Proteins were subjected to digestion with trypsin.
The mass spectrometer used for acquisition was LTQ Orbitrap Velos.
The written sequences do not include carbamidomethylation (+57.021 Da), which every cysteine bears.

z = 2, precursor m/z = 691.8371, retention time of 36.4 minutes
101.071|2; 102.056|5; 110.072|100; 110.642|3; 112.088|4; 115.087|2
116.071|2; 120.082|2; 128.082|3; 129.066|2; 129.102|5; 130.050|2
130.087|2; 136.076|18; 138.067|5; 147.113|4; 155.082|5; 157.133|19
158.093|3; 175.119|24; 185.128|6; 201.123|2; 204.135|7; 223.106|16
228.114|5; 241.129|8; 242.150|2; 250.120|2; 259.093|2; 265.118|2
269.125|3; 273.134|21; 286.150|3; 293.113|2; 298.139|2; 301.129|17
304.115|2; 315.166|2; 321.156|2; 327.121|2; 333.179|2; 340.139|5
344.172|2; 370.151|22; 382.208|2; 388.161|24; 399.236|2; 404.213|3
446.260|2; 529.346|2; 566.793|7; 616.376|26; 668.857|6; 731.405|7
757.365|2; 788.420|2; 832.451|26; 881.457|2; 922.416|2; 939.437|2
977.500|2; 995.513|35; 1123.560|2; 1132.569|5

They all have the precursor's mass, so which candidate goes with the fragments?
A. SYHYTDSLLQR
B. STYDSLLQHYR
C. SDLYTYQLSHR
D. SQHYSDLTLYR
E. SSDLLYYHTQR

It is A, SYHYTDSLLQR.

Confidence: 99%
What each peak is:
* 110.072 = imm. H
* 995.513 = y_8
* 832.451 = y_7
* 616.376 = y_5
* 388.161 = b_3
* 175.119 = y_1
* 370.151 = b_3-H2O
* 273.134 = int. YH-CO
* 136.076 = imm. Y
* 301.129 = int. YH
* 223.106 = a_2
* 566.793 = y_9++
* 731.405 = y_6
* 1132.569 = y_9
* 112.088 = imm. R-NH3
* 286.150 = y_2-NH3
* 158.093 = y_1-NH3
* 242.150 = int. LQ
* 399.236 = y_3-NH3
* 977.500 = y_8-H2O
* 529.346 = y_4
* 265.118 = int. YT
* 101.071 = imm. Q
* 201.123 = int. SL
* 304.115 = int. TDS